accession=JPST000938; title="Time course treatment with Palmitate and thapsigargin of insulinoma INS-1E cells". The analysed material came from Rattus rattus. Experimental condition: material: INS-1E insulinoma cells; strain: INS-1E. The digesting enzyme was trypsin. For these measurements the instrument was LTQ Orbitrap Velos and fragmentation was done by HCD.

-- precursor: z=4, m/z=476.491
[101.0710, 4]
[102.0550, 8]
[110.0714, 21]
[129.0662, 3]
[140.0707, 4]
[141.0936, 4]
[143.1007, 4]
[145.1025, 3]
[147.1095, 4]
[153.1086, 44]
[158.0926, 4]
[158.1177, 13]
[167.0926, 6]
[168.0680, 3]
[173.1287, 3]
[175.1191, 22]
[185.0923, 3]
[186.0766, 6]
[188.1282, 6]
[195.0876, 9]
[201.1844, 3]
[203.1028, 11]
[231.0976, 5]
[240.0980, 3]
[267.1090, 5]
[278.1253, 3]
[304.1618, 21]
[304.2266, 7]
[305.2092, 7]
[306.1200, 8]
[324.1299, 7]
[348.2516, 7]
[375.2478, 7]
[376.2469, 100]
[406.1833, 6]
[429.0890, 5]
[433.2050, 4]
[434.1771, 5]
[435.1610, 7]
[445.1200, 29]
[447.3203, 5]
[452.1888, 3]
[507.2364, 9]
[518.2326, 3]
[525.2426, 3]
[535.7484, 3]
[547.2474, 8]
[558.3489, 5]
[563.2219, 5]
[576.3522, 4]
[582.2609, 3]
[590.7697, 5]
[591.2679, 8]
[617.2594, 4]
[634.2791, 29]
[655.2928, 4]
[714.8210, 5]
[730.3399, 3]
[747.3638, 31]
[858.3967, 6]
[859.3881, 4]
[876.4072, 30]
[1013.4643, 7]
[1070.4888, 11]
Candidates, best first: {"[iTRAQ8plex]-AVTEQGHELSNEER": "secure, 99%"}
Chemical formula: C71[13C]7H127N24[15N]O30
Monoisotopic mass: 1901.9386 Da
Share of listed intensity explained: 68%
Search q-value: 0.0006
Source protein: 14-3-3 protein beta/alpha (Ywhab, P35213)
Location: 30-43
Residues the ladder does not order: T3-Q5
Ion assignments: 101.0710 = imm Q, 102.0550 = imm E, 110.0714 = imm H, 158.0926 = y1-NH3, 167.0926 = internal-GH-CO, 175.1191 = y1, 195.0876 = internal-GH, 203.1028 = internal-TE-CO, 231.0976 = internal-TE, 267.1090 = internal-HE, 304.1618 = y2, 305.2092 = intact tag, 306.1200 = internal-GHE-H2O, 324.1299 = internal-GHE, 348.2516 = a1, 376.2469 = b1, 433.2050 = y3, 447.3203 = a2, 452.1888 = internal-EQGH, 507.2364 = y8^2+, 535.7484 = y9^2+, 547.2474 = y4, 590.7697 = y10-H2O^2+, 591.2679 = y10-NH3^2+, 617.2594 = y5-NH3, 634.2791 = y5, 655.2928 = y11-H2O^2+, 714.8210 = y12^2+, 730.3399 = y6-NH3, 747.3638 = y6, 858.3967 = y7-H2O, 859.3881 = y7-NH3, 876.4072 = y7, 1013.4643 = y8, 1070.4888 = y9